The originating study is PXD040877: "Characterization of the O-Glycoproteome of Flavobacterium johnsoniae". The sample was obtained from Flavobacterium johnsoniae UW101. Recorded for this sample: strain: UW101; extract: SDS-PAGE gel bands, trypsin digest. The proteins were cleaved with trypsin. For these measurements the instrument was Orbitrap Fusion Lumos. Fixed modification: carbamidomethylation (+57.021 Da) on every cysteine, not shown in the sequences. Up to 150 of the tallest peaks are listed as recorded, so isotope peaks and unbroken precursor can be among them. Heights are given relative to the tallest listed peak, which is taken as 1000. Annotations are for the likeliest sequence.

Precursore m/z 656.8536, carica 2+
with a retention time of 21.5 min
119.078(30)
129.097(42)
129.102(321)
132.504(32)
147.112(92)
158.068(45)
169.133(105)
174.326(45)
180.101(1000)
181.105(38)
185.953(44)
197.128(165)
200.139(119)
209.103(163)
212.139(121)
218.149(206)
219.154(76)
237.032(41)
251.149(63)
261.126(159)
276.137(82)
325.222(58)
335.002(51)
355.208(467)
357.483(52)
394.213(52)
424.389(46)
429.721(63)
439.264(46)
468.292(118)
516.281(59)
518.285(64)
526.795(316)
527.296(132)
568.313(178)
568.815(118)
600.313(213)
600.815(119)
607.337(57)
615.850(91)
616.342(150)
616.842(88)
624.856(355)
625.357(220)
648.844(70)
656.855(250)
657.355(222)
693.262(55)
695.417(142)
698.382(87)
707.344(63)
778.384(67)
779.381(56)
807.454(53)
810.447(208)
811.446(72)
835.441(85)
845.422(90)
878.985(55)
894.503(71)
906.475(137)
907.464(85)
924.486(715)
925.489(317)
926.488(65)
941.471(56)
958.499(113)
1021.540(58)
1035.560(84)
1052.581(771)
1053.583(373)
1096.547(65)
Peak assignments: 129.102 y1-18, 147.112 y1, 197.128 b2-64, 200.139 y2-18, 209.103 HA internal, 218.149 y2, 219.154 y2 13C, 251.149 LH internal, 261.126 b2, 276.137 M(+15.99)K internal, 325.222 b3-64, 355.208 y3, 439.264 b4-64, 468.292 y4, 518.285 y9-17^2, 526.795 y9^2, 527.296 y9^2 13C, 568.313 y10-64^2, 568.815 y10-64^2 13C, 600.313 y10^2, 600.815 y10^2 13C, 624.856 p-64^2, 625.357 p-64^2 13C, 656.855 p^2, 657.355 p^2 13C, 695.417 y6, 810.447 y7, 811.446 y7 13C, 845.422 b7, 894.503 b8-64, 906.475 y8-18, 907.464 y8-17, 924.486 y8, 925.489 y8 13C, 926.488 y8 13C2, 941.471 b8-17, 958.499 b8, 1035.560 y9-17, 1052.581 y9, 1053.583 y9 13C
Possible identities:
- LM(+15.99)KNDNLLHAK	0.99
PTMs: oxidation on M2; Formula: C56H97N17O17S; Monoisotopic mass: 1311.6969 Da; From protein: Outer membrane protein beta-barrel domain-containing protein (Fjoh_1789, A5FIZ8); Residues: 176-186; Stretches of unproven order: N6-L7